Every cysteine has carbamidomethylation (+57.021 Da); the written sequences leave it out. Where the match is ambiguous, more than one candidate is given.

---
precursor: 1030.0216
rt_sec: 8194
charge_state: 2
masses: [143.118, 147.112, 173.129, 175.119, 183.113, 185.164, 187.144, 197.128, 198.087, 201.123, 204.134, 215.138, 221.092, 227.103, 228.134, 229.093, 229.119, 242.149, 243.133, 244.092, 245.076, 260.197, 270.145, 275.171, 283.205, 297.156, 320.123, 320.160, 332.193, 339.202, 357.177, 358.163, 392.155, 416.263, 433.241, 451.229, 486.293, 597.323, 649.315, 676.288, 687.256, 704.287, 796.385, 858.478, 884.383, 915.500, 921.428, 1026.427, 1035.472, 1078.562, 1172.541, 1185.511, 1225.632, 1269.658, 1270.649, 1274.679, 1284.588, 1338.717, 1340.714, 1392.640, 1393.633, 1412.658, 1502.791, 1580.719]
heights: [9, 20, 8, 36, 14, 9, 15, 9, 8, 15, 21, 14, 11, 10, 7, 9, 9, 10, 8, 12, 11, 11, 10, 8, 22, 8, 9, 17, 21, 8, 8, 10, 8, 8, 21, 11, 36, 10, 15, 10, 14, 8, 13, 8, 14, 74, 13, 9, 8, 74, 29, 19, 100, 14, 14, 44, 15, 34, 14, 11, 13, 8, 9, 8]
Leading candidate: ISENNYLFYGGGGASIGIAR
Probability: 90%
Elemental formula: C92H139N25O29
Calculated mass: 2058.0171 Da
Bond coverage: 8 of 19
Protein: Putative malic enzyme (A0A3Q0KMA4)
Residues: 297-316
Protein's organism: Schistosoma mansoni
Measured neutral mass: 2058.029 Da
Stretches of unproven order: I1-S2, E3-Y6, G11-I16, G17-A19
Fragment assignments: y1 at 175.12, y4 at 416.26, y10 at 858.48, y11 at 915.50, y12 at 1078.56, y13 at 1225.63, y14 at 1338.72, b2 at 201.12, b2-H2O at 183.11, b6-NH3 at 704.29, a2 at 173.13, int. GGGG at 229.09, int. GIA at 242.15, int. NNY at 392.16

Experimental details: The specimen is from Schistosoma mansoni. The sample: material: male head; time: adult, 45 days after mouse infection; sex: male. The proteins had been digested by trypsin.